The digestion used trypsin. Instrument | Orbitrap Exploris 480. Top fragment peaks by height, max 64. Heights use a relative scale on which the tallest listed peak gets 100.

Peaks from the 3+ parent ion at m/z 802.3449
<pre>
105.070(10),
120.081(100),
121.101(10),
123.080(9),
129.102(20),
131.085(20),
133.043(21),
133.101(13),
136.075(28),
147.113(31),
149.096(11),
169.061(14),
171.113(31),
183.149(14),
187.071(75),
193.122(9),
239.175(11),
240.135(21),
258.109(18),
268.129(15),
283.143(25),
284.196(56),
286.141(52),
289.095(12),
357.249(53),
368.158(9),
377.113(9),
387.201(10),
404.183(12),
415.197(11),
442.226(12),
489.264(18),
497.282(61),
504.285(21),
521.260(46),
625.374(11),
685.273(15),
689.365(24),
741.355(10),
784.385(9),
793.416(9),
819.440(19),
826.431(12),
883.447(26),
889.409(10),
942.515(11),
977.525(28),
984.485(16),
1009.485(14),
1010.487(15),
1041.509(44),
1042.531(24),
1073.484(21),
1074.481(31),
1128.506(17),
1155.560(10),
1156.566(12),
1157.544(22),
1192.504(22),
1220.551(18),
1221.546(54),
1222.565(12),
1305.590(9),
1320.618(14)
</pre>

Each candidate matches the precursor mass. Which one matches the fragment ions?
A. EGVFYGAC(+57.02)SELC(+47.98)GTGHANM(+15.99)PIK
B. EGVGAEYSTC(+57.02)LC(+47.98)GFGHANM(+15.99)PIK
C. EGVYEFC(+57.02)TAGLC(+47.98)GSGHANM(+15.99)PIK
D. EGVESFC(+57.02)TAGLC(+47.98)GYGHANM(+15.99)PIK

It's A: EGVFYGAC(+57.02)SELC(+47.98)GTGHANM(+15.99)PIK. The counts of b and y ions that match are 14 for A, 9 for B, 9 for C and 9 for D.

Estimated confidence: good, 90%
Peak labels: immonium F 120.08; y1-H2O 129.10; immonium C(cam) 133.04; immonium Y 136.08; y1 147.11; b2-H2O 169.06; b2 187.07; b3-H2O 268.13; b3 286.14; internal-GAC(+57.02) 289.10; y3 357.25; internal-FYG 368.16; internal-C(+57.02)SE 377.11; b4-H2O 415.20; y8 2+ 442.23; y10-CH4SO 2+ 489.26; y4 504.29; y10 2+ 521.26; y6 689.37; y8-CH4SO 819.44; y7 826.43; y8 883.45; y9 984.49; y10 1041.51; y11-CH4SO 1128.51; y11 1192.50; y12 1305.59